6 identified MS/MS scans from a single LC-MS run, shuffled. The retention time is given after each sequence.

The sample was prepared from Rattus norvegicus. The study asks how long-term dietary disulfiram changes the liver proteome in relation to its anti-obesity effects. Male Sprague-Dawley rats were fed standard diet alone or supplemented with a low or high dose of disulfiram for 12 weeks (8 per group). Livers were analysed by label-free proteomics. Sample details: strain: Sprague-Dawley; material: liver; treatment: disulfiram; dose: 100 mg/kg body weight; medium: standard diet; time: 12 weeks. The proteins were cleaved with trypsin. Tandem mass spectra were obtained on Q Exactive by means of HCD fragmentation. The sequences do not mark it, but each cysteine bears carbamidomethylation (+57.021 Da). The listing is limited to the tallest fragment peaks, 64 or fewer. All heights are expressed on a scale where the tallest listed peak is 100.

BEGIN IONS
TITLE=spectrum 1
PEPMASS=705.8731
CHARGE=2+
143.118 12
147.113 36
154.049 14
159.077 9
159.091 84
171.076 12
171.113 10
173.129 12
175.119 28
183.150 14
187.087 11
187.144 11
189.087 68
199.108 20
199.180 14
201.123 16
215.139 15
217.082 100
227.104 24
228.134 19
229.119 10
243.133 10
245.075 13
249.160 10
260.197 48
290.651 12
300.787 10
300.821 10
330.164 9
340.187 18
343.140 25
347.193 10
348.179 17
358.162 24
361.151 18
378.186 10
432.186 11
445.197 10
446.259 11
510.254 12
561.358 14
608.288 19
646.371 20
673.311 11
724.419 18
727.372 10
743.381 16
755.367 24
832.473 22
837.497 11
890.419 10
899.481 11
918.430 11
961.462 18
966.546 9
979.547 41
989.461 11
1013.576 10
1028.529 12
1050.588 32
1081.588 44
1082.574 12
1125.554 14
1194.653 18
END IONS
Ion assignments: 147.11 [y1], 159.09 [imm(W)], 260.20 [y2], 343.14 [b3-18], 361.15 [b3], 432.19 [b4], 446.26 [y4], 646.37 [y6], 832.47 [y8], 979.55 [y9], 1050.59 [y10]
Proposed sequence: SSWAFSVSLGELK
Confidence: 90%
Other candidates: none
Recorded at 129.9 min

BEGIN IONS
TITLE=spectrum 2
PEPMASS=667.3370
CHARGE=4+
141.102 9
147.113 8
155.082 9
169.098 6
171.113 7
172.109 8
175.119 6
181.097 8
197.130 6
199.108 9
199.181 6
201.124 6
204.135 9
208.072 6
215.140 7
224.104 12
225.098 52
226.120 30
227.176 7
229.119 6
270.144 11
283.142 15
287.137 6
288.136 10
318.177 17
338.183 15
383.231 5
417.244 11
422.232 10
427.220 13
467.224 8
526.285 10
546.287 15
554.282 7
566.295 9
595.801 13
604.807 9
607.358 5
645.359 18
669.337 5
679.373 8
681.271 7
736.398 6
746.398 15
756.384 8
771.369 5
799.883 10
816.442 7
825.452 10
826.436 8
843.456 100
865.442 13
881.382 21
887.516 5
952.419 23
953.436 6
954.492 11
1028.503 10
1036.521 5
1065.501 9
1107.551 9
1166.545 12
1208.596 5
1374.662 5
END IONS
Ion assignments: 147.11 [y1], 155.08 [internal GP], 171.11 [internal PT-28], 181.10 [internal PT-18], 199.11 [internal PT], 201.12 [internal TV], 204.14 [y2], 225.10 [b2], 226.12 [internal PQ], 229.12 [internal EV], 283.14 [internal GPQ], 318.18 [y3], 338.18 [b3], 417.24 [y4], 422.23 [y8(2+)], 427.22 [internal PTVE], 467.22 [b4], 526.29 [internal PTVEV], 546.29 [y5], 554.28 [b10(2+)], 566.30 [b5], 595.80 [b11-18(2+)], 604.81 [b11(2+)], 645.36 [y6], 669.34 [b12-18(2+)], 679.37 [b6], 746.40 [y7], 771.37 [b14(2+)], 799.88 [b15(2+)], 816.44 [b7], 825.45 [y8-18], 826.44 [y8-17], 843.46 [y8], 954.49 [y9-17], 1036.52 [b9], 1107.55 [b10], 1208.60 [b11]
Proposed sequence: SHIEVIHGYATFADGPQPTVEVNGK
Confidence: 99%
Other candidates: none
Looks chimeric with: ASFYEEYGVIR, 2+, precursor 667.32. Ions: 175.12 [y1], 607.36 [y5], 736.40 [y6], 865.44 [y7], 1028.50 [y8]
Recorded at 94.3 min

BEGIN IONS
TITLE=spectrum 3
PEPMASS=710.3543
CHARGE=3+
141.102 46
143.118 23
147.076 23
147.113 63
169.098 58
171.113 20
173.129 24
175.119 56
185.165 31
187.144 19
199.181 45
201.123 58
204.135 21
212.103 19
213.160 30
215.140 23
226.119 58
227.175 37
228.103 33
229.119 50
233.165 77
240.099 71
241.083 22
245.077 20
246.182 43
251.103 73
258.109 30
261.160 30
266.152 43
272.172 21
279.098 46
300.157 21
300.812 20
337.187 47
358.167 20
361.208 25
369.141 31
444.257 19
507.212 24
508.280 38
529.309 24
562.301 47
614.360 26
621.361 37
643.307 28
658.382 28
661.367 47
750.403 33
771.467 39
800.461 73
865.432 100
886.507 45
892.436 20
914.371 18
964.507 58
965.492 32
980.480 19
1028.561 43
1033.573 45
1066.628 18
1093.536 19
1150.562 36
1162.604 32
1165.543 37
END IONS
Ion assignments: 141.10 [a2], 147.11 [y1], 169.10 [b2], 226.12 [internal APG], 246.18 [y2], 266.15 [b3], 337.19 [b4], 361.21 [y3], 508.28 [y4], 562.30 [b7], 621.36 [y5], 661.37 [b8], 750.40 [y6], 865.43 [y7], 964.51 [y8], 1093.54 [y9], 1150.56 [y10], 1165.54 [b14]
Proposed sequence: APPAPGAVSGSSGEVDELFDVK
Confidence: 99%
Other candidates: none
Recorded at 116.3 min

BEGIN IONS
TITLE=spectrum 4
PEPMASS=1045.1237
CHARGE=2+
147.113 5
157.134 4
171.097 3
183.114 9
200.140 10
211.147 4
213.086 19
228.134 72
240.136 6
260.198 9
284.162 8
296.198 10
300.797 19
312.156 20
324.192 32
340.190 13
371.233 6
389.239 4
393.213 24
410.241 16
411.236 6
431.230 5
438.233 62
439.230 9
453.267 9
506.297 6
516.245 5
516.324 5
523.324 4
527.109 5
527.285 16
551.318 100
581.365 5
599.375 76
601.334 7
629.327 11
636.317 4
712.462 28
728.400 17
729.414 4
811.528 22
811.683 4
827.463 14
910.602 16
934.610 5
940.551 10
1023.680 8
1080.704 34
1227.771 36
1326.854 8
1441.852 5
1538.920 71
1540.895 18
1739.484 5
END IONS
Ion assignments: 147.11 [y1], 183.11 [a2], 200.14 [internal LN-28], 213.09 [internal PD], 228.13 [internal LN], 260.20 [y2], 296.20 [a3], 312.16 [internal PDV], 324.19 [b3], 340.19 [internal PLE], 371.23 [y3-18], 389.24 [y3], 410.24 [a4], 438.23 [b4], 453.27 [internal LPLE], 516.25 [internal PDVFG], 523.32 [a5], 551.32 [b5], 581.37 [y5-18], 599.38 [y5], 629.33 [internal PDVFGL], 712.46 [y6], 811.53 [y7], 910.60 [y8], 1023.68 [y9], 1080.70 [y10], 1227.77 [y11], 1326.85 [y12], 1441.85 [y13], 1538.92 [y14]
Proposed sequence: (-17.03)-QVLNLPDVFGLVVLPLELK
Confidence: 99%
Other candidates: none
Recorded at 137.8 min

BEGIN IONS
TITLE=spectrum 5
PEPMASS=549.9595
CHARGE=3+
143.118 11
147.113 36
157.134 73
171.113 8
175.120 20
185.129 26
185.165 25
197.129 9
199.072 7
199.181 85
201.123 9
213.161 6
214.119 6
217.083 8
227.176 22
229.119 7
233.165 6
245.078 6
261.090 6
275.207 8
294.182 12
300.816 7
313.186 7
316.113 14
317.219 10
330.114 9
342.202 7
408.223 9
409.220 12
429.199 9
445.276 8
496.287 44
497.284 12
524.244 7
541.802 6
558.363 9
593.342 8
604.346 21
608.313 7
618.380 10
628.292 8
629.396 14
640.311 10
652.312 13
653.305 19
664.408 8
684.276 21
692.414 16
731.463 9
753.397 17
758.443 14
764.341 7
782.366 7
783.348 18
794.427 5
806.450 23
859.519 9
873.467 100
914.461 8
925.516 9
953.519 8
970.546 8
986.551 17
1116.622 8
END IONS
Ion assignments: 147.11 [y1], 157.13 [a2], 185.13 [b2], 275.21 [y2], 618.38 [y5], 731.46 [y6], 859.52 [y7], 970.55 [y8-17], 1116.62 [y9]
Proposed sequence: AIESMEQQLTELKK
Confidence: 99%
Other candidates: none
Recorded at 86.3 min

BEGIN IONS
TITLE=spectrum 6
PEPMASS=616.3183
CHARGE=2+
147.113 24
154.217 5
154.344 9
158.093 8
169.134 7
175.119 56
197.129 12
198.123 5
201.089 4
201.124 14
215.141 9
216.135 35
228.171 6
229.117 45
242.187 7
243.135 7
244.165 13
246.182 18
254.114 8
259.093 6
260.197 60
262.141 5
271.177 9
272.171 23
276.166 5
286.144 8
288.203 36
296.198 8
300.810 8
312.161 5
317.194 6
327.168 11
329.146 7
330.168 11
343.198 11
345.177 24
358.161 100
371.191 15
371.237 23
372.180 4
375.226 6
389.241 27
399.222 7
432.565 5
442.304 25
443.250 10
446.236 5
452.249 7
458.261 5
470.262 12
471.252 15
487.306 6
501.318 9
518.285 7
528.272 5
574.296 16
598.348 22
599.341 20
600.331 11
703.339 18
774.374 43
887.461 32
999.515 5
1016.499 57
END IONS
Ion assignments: 158.09 [y1-17], 175.12 [y1], 198.12 [b2-18], 216.14 [b2], 317.19 [y3], 327.17 [b3-18], 329.15 [internal AEQ], 345.18 [b3], 446.24 [y4], 458.26 [b4], 574.30 [y5], 703.34 [y6], 774.37 [y7], 887.46 [y8], 1016.50 [y9]
Proposed sequence: SKELAEQEAAR
Confidence: 99%
Other candidates: none
Recorded at 26.7 min